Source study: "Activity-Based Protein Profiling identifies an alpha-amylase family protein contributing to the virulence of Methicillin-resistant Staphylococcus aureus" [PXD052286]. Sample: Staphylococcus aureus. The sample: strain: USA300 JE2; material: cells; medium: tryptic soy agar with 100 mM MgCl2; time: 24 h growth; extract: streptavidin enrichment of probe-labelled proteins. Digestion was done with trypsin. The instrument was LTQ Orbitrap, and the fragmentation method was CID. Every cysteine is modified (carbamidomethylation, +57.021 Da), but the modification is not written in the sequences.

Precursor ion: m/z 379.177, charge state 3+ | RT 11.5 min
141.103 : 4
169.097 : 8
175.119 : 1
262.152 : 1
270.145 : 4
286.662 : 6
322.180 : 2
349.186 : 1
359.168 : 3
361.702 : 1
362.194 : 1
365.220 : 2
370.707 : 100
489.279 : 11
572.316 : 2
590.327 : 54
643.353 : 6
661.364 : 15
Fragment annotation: y1 +R = 175.119; a3 = 359.168
ID: DRDSMEQVR [low, 60%]
Precursor neutral mass: 1134.509 Da